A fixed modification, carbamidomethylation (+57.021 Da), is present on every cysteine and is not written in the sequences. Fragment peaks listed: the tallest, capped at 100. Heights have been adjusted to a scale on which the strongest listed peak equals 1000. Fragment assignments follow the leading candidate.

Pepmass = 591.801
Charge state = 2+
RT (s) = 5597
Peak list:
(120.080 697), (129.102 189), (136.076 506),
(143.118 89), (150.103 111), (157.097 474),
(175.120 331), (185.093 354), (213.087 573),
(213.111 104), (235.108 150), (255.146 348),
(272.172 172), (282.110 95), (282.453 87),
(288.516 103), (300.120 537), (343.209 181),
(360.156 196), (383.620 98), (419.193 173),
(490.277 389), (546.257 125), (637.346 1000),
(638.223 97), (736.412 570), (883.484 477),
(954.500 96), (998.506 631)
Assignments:
mz,ion
175.120,y1 +R
272.172,y2 +P
343.209,y3 +A
490.277,y4 +F
637.346,y5 +F
736.412,y6 +V
883.484,y7 +F
998.506,y8 +D
185.093,b2 +AP(ox)
300.120,b3 +D
546.257,b5 +FV
255.146,y2-NH3
282.110,b3-H2O
157.097,a2
120.080,F immonium
Peptide call: AP(ox)DFVFFAPR (moderate, 75%)
Measured neutral mass: 1181.587 Da

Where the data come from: Digestion: trypsin. Which instrument? Q Exactive HF.